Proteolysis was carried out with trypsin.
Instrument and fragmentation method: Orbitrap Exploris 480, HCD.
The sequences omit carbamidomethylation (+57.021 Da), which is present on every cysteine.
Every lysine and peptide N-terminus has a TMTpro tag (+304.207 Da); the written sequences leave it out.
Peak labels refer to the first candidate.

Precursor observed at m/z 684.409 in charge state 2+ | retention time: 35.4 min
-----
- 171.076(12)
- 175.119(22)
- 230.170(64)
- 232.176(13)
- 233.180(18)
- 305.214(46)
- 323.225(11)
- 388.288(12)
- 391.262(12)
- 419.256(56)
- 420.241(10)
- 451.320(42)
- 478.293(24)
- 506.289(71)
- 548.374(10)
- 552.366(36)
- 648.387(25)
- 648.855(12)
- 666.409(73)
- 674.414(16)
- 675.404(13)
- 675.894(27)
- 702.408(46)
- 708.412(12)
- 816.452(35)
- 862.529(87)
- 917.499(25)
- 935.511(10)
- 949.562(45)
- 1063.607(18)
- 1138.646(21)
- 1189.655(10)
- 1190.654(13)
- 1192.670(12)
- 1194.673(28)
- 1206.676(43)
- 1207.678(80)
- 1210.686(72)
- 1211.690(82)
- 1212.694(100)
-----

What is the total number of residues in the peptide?
7 residues in total.

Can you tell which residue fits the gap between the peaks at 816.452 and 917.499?
Here the gap is 101.047, a match for threonine (T) with its residue mass of 101.048.

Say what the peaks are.
| m/z | ion |
|---|---|
| 451.320 | y1 +K |
| 552.366 | y2 +T |
| 666.409 | y3 +N |
| 862.529 | y5 +PV |
| 949.562 | y6 +S |
| 419.256 | b1 +N |
| 506.289 | b2 +S |
| 702.408 | b4 +PV |
| 816.452 | b5 +N |
| 917.499 | b6 +T |
| 391.262 | a1 |
| 478.293 | a2 |
| 674.414 | a4 |
| 675.404 | prec-H2O²⁺ |
| 675.894 | prec-NH3²⁺ |
| 305.214 | tag ion |

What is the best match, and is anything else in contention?
NSPVNTK
Probability correct: 0.98